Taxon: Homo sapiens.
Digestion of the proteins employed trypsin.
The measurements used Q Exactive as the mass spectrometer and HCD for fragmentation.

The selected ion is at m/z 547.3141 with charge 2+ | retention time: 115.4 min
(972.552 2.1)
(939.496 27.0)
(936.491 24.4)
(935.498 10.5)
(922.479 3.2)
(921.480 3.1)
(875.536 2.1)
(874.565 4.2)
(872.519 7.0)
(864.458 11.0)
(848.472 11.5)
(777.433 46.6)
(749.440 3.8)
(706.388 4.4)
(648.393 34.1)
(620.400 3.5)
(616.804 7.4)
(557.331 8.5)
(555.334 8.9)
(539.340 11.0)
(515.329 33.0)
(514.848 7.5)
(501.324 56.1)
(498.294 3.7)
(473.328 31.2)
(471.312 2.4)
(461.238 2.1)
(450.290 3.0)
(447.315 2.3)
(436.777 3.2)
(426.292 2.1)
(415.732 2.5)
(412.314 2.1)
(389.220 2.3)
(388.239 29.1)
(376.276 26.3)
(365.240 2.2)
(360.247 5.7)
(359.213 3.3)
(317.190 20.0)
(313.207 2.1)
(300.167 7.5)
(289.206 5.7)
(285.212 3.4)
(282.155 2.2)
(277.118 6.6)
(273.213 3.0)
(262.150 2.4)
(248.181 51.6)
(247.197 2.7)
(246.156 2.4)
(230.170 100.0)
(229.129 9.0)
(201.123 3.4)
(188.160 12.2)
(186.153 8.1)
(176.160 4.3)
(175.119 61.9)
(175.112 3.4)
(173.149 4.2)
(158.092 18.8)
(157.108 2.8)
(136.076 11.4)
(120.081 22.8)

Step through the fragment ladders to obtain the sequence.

Neutral precursor mass: 1092.614 Da, from m/z 547.3141 at charge 2+.

Here is the y series, read from the C-terminus and starting from water plus a proton (19.018):
y1 175.119: +156.101 = R
y2 246.156: +71.037 = A
y3 317.190: +71.034 = A
y? 706.388: +389.198 = a gap, left open
Gap from the last y ion to MH+: 387.23 = a gap, perhaps A + S, or G + T, after taking off the terminal +229.16

b-ion ladder, read starting at the N-terminus, from a single proton (1.007):
b2 388.239: +387.232 = a gap, perhaps A + S, or G + T, after taking off the terminal +229.16
b3 501.324: +113.085 = L/I
b4 648.393: +147.069 = F
b5 777.433: +129.040 = E
b6 848.472: +71.039 = A
Remaining mass between the last b ion and MH+ - H2O: 227.14 = a gap, perhaps A + R, or L/I + N, or Q + V

From these steps alone: {387.232}LFEAAR. Any L could be I.

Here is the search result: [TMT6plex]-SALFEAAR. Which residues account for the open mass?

387.232 Da is [TMT6plex]-SA, whose residues add up to 387.232.
The peptide's calculated mass is 1092.613 Da.

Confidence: 99%
Identified fragments:
| m/z | ion |
|---|---|
| 120.081 | imm F |
| 157.108 | y1-H2O |
| 158.092 | y1-NH3 |
| 175.119 | y1 |
| 229.129 | y2-NH3 |
| 230.170 | intact tag |
| 246.156 | y2 |
| 277.118 | internal FE |
| 289.206 | a1 |
| 300.167 | y3-NH3 |
| 317.190 | y3 |
| 360.247 | a2 |
| 388.239 | b2 |
| 389.220 | y7++ |
| 461.238 | internal ALFE |
| 473.328 | a3 |
| 501.324 | b3 |
| 620.400 | a4 |
| 648.393 | b4 |
| 706.388 | y6 |
| 749.440 | a5 |
| 777.433 | b5 |
| 848.472 | b6 |